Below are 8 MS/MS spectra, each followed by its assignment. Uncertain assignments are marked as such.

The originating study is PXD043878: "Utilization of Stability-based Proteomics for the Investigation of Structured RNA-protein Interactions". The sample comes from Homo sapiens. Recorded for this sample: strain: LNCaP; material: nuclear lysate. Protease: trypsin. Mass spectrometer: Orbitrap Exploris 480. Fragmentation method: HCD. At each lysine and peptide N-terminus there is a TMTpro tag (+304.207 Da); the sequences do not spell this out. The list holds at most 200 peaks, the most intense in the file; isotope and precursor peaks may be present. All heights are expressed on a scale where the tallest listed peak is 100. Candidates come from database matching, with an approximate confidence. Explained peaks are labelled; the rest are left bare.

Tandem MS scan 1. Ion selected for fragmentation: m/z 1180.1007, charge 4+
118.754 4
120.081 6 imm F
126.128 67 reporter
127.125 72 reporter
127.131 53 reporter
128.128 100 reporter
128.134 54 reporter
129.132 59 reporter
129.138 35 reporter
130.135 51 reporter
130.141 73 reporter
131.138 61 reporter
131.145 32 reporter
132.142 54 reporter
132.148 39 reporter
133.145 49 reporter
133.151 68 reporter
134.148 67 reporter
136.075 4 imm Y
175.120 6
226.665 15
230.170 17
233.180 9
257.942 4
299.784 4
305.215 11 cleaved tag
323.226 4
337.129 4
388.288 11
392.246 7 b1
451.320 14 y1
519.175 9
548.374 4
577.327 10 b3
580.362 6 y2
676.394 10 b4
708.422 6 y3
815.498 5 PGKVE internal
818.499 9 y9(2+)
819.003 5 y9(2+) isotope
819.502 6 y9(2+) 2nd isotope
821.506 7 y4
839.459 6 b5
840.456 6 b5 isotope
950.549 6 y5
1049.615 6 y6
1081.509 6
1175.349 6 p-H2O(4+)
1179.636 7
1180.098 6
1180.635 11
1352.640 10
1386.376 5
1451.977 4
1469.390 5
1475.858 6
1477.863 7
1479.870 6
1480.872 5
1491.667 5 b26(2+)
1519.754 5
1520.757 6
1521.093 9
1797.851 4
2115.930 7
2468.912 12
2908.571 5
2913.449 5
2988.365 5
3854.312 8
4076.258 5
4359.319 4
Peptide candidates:
  SGQVYSFGCN(deam)DEGALGRDTSVEGSEMVPGKVELQEK isolated at M+1 | tentative
  SGQVYSFGCNDEGALGRDTSVEGSEMVPGKVELQEK isolated at M+2 | speculative
Either deamidation, or the instrument picked a heavier isotope.
Protein: Regulator of chromosome condensation (RCC1, P18754)

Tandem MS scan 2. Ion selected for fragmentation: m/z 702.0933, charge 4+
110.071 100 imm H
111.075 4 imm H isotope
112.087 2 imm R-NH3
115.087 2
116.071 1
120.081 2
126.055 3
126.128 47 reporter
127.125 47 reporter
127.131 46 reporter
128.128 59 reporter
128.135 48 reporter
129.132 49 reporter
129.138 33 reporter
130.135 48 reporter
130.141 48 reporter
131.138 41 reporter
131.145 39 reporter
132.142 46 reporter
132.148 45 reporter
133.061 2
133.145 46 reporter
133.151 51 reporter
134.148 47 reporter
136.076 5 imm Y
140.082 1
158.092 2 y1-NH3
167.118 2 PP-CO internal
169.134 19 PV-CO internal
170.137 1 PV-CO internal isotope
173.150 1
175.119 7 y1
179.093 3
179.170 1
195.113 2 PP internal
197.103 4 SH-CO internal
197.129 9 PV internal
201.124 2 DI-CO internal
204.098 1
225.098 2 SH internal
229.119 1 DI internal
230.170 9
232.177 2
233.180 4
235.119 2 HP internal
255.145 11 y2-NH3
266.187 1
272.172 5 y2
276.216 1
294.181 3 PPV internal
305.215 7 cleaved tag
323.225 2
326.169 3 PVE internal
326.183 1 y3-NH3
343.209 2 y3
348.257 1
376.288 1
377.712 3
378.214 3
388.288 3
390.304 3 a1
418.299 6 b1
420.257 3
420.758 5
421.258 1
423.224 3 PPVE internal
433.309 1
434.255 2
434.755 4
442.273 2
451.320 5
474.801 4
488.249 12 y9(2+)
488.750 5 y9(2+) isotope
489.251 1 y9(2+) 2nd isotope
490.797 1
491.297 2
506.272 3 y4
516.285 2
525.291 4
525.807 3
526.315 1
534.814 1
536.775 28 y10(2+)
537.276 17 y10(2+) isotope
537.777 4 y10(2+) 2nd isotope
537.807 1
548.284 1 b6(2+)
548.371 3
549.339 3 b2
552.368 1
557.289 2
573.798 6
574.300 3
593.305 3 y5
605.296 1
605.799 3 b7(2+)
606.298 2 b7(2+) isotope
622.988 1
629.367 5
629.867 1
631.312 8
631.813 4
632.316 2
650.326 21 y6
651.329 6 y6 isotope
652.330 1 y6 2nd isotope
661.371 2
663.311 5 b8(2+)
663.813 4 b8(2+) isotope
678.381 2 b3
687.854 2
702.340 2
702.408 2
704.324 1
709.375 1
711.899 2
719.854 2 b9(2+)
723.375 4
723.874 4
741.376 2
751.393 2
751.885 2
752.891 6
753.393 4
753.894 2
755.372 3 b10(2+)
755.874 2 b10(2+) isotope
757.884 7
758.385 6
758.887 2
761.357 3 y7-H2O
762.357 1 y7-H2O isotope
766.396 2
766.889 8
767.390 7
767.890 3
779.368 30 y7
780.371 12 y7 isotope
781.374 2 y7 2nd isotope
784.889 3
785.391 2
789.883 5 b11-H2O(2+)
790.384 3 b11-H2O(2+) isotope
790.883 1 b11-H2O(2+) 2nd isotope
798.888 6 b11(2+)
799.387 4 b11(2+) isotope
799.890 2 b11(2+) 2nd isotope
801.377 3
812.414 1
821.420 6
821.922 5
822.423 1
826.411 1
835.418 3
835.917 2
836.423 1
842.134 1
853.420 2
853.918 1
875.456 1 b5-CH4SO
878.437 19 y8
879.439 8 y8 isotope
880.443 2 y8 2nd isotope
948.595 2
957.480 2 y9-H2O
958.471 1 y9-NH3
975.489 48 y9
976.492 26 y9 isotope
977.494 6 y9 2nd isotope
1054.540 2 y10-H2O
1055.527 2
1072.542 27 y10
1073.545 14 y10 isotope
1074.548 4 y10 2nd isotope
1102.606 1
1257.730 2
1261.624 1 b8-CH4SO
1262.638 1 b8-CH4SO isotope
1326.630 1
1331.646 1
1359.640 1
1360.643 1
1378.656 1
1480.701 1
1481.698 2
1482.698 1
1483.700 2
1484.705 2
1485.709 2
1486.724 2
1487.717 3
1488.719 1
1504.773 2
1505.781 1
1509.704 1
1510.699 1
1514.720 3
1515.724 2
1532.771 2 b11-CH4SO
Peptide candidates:
  LMENM(ox)RN(deam)DIASHPPVEGSYAPR | fair
  LMEN(deam)M(ox)RNDIASHPPVEGSYAPR | speculative
Positional isomers that this scan does not fully resolve.
Protein: Staphylococcal nuclease domain-containing protein 1 (SND1, Q7KZF4)

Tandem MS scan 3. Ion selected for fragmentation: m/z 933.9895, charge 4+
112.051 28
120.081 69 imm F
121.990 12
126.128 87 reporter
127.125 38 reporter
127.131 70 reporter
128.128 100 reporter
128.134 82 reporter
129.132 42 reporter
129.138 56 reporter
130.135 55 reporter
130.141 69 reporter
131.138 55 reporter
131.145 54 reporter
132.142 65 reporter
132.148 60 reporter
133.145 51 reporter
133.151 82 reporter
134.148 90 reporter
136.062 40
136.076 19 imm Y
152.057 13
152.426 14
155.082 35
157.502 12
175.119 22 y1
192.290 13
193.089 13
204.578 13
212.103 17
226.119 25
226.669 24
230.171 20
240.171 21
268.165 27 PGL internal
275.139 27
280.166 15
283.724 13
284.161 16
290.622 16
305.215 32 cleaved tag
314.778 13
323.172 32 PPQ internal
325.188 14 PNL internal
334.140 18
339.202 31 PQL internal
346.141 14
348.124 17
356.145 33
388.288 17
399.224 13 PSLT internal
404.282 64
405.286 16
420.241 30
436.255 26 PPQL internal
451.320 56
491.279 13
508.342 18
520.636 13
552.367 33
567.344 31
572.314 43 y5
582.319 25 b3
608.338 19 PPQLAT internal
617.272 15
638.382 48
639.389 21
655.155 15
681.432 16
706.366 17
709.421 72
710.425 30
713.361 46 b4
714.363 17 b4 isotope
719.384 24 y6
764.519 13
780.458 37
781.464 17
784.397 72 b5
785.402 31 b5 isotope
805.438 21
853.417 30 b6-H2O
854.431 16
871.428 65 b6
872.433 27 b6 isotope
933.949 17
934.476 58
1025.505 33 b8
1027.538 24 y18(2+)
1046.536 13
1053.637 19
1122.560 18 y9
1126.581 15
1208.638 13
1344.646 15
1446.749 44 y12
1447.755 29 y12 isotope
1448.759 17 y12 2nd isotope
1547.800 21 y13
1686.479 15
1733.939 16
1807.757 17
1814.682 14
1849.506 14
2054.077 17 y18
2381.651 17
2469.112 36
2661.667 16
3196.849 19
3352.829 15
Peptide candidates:
  GYGMASPGLAAPSLTPPQLATPNLQQFFPQATR isolated at M+1 | good
Protein: Cip1-interacting zinc finger protein (CIZ1, Q9ULV3) | Residues whose order the peaks leave open: G1-G3, P7-G8, L9-T15, P16-A20, P22-L24, Q25-F27, P29-T32

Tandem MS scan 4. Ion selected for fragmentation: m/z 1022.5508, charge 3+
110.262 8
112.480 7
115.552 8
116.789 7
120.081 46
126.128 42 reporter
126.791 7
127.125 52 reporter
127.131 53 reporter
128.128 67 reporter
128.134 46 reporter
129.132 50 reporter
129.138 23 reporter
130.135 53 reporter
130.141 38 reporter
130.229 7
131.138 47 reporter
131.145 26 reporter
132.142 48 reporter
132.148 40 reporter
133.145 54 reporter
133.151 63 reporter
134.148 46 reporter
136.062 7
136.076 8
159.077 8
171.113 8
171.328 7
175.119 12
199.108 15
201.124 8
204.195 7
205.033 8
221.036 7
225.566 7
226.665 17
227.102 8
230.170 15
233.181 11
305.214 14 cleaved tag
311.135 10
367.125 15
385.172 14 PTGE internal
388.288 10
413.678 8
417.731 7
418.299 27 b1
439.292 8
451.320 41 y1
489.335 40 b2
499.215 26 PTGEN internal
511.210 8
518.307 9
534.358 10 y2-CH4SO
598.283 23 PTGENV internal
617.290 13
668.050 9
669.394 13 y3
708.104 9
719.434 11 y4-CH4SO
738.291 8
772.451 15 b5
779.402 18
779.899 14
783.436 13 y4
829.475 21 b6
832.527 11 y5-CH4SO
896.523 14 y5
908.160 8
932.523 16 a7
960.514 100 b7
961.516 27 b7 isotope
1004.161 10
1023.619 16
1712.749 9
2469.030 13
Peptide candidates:
  LAPAN(deam)GMPTGENVISVAELINAM(ox)K | good
Error: -4.2 ppm | Protein: Mitochondrial proton/calcium exchanger protein (LETM1, O95202) | Residues whose order the peaks leave open: P3-N5, P8-L19, A22-M23

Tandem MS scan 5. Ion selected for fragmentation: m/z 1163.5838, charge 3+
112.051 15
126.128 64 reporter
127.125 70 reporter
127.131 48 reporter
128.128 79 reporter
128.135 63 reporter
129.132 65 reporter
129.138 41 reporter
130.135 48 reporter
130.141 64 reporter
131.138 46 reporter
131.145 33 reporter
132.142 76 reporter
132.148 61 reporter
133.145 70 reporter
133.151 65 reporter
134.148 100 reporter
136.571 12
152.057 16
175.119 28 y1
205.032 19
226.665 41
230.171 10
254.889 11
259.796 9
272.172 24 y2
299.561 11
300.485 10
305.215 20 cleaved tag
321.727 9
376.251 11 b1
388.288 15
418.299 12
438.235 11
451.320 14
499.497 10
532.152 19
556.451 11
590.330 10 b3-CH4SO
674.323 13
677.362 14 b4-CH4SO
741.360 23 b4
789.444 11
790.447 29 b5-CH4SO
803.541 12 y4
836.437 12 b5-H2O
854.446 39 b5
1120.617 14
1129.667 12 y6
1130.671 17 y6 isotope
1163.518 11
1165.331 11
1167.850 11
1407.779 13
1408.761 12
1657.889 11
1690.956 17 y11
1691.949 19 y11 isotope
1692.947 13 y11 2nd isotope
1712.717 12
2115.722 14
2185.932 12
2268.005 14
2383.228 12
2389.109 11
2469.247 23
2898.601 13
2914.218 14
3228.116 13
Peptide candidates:
  AM(ox)MSIN(deam)GDEDSAAALGLLYDYYKVPR | fair
  AM(ox)MSINGDEDSAAALGLLYDYYKVPR isolated at M+1 | speculative
  AMM(ox)SINGDEDSAAALGLLYDYYKVPR isolated at M+1 | speculative

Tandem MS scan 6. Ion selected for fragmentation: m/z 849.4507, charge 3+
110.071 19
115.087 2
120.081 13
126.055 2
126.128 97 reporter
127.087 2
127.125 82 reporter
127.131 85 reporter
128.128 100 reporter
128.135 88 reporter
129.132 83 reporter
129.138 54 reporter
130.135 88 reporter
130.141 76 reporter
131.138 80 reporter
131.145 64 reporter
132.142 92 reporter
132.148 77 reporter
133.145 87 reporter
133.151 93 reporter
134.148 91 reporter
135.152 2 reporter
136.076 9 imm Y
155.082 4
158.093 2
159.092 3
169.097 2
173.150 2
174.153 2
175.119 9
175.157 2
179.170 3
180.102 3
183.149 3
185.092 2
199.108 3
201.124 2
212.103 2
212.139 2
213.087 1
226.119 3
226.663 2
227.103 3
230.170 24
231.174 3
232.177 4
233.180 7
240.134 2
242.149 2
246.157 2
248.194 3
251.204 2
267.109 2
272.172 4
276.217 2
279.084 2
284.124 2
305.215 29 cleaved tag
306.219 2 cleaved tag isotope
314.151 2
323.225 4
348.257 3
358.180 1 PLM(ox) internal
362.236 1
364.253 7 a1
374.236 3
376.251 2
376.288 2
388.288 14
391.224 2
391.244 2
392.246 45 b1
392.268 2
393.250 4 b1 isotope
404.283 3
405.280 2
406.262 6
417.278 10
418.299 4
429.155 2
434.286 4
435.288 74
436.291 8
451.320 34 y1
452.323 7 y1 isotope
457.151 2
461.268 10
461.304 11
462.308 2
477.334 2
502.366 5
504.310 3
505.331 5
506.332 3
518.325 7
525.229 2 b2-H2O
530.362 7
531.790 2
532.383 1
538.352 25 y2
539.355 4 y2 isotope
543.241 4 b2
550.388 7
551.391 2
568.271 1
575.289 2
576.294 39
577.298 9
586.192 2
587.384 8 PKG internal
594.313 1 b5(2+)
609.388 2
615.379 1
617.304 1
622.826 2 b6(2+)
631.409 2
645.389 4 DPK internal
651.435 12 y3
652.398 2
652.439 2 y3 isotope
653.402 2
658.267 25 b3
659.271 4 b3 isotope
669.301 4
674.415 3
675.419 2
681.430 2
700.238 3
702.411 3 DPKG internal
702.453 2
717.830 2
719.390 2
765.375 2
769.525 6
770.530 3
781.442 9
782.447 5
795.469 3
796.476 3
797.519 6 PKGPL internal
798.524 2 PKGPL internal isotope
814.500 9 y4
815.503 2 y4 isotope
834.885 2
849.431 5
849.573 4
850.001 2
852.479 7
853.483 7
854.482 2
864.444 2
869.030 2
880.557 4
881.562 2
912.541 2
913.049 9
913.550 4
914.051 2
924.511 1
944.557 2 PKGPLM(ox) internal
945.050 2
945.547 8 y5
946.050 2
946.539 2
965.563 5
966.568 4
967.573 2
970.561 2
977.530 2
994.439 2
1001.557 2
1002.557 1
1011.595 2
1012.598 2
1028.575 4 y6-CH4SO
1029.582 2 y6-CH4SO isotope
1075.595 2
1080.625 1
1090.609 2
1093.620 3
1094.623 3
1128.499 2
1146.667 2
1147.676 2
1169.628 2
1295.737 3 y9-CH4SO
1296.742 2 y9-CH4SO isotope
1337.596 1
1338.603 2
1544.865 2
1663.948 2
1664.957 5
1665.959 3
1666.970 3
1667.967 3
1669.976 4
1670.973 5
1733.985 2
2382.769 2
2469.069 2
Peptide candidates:
  SC(triox)DPKGPLM(ox)MYISK | good
Error: -4.3 ppm | Protein: Elongation factor 2 (EEF2, P13639) | Residues whose order the peaks leave open: P4-K5, P7-M9

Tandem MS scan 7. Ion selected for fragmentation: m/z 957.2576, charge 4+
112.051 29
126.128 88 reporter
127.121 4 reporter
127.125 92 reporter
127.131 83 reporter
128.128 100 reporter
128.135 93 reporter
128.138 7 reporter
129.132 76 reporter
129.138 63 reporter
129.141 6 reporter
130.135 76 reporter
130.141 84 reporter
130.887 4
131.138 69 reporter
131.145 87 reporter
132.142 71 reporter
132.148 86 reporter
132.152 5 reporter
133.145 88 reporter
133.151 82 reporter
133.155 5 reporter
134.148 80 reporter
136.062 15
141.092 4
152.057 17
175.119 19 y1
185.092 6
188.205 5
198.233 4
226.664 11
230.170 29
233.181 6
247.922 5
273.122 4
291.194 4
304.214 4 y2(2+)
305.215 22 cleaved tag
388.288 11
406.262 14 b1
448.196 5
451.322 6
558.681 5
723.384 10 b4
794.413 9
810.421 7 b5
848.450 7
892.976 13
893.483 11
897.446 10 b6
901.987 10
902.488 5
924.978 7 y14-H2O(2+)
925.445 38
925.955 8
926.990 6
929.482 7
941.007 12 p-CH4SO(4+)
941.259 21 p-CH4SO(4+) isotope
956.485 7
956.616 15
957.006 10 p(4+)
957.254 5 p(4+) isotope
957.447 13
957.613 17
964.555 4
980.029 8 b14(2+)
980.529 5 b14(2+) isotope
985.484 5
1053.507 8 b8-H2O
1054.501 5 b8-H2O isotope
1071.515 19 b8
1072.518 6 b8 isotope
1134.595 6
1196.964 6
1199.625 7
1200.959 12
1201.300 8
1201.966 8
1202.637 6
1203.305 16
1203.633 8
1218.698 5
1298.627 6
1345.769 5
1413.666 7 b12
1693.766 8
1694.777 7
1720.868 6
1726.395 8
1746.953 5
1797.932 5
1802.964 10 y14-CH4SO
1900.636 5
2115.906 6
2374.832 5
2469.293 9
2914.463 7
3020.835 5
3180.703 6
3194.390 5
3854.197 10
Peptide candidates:
  TTSESSSSPSASLKGPTSQESQLNAM(ox)KR isolated at M+1 | fair
  TTSESSSSPSASLKGPTSQESQLN(deam)AM(ox)KR | speculative
Either deamidation, or the instrument picked a heavier isotope.
Protein: Integrator complex subunit 12 (INTS12, Q96CB8)

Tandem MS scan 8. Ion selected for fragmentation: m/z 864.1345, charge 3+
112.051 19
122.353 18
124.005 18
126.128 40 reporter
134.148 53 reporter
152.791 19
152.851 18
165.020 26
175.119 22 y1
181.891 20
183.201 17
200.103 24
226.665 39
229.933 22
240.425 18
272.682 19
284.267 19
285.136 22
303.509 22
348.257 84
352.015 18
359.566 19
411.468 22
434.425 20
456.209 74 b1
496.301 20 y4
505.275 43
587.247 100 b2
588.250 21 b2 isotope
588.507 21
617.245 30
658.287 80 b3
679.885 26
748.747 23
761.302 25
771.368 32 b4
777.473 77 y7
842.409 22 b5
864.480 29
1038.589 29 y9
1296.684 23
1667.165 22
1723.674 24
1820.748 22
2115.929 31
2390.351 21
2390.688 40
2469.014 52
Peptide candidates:
  C(triox)MALAQLLVEQNFPAIAIHR | tentative